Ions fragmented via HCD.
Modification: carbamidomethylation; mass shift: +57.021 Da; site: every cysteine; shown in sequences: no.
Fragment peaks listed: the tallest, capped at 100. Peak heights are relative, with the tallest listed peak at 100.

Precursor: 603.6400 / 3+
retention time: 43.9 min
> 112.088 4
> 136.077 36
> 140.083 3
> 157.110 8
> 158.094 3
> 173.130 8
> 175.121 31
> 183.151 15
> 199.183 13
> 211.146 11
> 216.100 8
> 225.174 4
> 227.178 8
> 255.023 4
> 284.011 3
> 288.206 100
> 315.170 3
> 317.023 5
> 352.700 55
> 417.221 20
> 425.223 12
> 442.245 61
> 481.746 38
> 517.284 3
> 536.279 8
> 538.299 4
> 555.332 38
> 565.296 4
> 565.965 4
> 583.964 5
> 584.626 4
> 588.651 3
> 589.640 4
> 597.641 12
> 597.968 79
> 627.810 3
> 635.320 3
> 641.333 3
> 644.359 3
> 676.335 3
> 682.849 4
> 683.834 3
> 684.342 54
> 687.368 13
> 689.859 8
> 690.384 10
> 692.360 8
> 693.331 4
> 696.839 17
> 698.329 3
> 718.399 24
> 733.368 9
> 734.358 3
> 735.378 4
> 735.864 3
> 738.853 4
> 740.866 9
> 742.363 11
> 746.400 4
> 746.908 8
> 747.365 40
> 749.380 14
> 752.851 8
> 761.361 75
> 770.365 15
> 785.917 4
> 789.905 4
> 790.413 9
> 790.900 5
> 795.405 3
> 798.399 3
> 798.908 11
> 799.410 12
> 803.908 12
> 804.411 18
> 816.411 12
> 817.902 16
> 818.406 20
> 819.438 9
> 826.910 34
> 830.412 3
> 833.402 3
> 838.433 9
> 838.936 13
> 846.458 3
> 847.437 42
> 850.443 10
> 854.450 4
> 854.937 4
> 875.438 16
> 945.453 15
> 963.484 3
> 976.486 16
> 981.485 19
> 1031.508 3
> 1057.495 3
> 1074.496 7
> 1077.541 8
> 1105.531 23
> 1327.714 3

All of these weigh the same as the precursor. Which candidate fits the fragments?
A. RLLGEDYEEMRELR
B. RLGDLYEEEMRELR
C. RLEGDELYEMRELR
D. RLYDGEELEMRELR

It's B: RLGDLYEEEMRELR. Counting the matched b and y ions gives 13 for A, 17 for B, 11 for C and 12 for D.

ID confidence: 0.99
Peak labels:
112.088 → imm R-NH3
136.077 → imm Y
157.110 → y1-H2O+
158.094 → y1-NH3+
175.121 → y1+
288.206 → y2+
352.700 → y5++
417.221 → y6++
425.223 → b4-NH3+
442.245 → b4+
481.746 → y7++
538.299 → b5-NH3+
555.332 → b5+
597.641 → precursor-H2O+++
597.968 → precursor-NH3+++
684.342 → y10++
687.368 → y5-NH3+
696.839 → b11++
718.399 → b6+
752.851 → b12-NH3++
761.361 → b12++
770.365 → y12++
816.411 → y6-NH3+
817.902 → b13++
818.406 → b13++ isotope
826.910 → y13++
830.412 → b7-NH3+
847.437 → b7+
945.453 → y7-NH3+
976.486 → b8+
1074.496 → y8-NH3+
1105.531 → b9+